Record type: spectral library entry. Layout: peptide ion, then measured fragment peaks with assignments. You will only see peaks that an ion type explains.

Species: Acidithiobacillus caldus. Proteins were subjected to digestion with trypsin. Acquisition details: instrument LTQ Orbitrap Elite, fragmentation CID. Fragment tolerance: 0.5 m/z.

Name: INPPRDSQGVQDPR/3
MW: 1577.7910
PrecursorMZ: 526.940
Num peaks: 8
175.28 3 y1
228.14 7 b2
272.20 24 y2
451.46 35 y12(3+)
515.46 16 y4
579.11 9 y10(2+)
654.68 60 b12(2+)
676.67 100 y12(2+)
Match confidence: 98%

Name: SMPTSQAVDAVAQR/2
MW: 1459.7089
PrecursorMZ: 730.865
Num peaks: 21
374.20 6 y3
473.31 2 y4
544.31 3 y5
613.02 8 y12-H2O(2+)
621.95 100 y12(2+)
659.37 6 y6
685.32 2 b7-H2O
703.27 2 b7
722.10 3 precursor-H2O(2+)
758.46 4 y7
759.58 1 y7 13C
784.34 2 b8-H2O
802.33 2 b8
829.45 5 y8
830.57 1 y8 13C
917.40 1 b9
957.52 2 y9
988.45 2 b10
1069.52 1 b11-H2O
1087.57 4 b11
1242.80 2 y12
Match confidence: 99%

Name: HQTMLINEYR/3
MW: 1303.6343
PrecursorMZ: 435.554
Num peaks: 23
175.13 5 y1
291.25 19 y4(2+)
306.23 25 b5(2+)
338.28 13 y2
347.70 24 y5(2+)
362.77 59 b6(2+)
404.45 11 y6(2+)
467.38 17 y3
468.30 6 y3 13C
484.25 21 b8(2+)
498.28 21 b4
499.27 7 b4 13C
564.31 14 y4-NH3
581.36 100 y4
582.30 14 y4 13C
611.35 79 b5
612.55 14 b5 13C
677.38 13 y5-NH3
678.57 3 y5-NH3 13C
694.41 14 y5
695.56 7 y5 13C
724.42 19 b6
725.55 4 b6 13C
Match confidence: 99%

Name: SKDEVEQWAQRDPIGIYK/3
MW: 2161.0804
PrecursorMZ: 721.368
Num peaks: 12
310.24 12 y2
480.20 14 y4
593.41 60 y5
594.37 15 y5 13C
690.55 100 y6
691.56 40 y6 13C
692.61 47 y17(3+)
802.86 78 y13(2+)
852.31 86 y14(2+)
916.54 46 y15(2+)
927.42 44 b16(2+)
973.82 41 y16(2+)
Match confidence: 99%